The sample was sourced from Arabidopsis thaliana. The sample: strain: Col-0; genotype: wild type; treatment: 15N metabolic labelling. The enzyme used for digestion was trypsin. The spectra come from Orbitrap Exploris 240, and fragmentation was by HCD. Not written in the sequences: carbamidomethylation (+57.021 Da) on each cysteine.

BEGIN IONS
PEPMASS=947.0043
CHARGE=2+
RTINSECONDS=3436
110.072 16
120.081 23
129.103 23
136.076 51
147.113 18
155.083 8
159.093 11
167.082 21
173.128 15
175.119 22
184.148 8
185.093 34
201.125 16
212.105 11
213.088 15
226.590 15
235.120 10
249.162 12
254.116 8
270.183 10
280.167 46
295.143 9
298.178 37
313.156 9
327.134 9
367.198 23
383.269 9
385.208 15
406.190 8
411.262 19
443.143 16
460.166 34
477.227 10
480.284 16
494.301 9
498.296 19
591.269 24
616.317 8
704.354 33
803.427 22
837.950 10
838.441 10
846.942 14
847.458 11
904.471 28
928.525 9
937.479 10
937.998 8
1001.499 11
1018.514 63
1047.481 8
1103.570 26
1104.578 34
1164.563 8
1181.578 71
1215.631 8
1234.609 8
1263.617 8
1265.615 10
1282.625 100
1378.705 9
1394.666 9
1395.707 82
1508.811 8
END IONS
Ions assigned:
y1 +R 175.119
y3 +CA 406.190
y4 +A 477.227
y5 +N 591.269
y6 +I 704.354
y7 +V 803.427
y8 +T 904.471
y9 +N 1018.514
y10 +Y 1181.578
y11 +T 1282.625
y12 +L 1395.707
y13 +I 1508.811
y15 2+ +PS 846.942
b2 +IS 201.125
b3 +P 298.178
b4 +S 385.208
b5 +I 498.296
y9-NH3 1001.499
y10-NH3 1164.563
y11-NH3 1265.615
y15-H2O 2+ 837.950
y15-NH3 2+ 838.441
b3-H2O 280.167
b4-H2O 367.198
b5-H2O 480.284
a2 173.128
a3 270.183
precursor-H2O 2+ 937.998
internal SP-H2O 167.082
internal SP 185.093
internal PSIL 411.262
immonium Y 136.076
Sequence: ISPSILTYNTVINACAR, 99%
Calculated monoisotopic mass: 1891.9826 Da; Backbone bonds with an ion: 14 of 16; Residues whose order the peaks leave open: I1-S2, C15-A16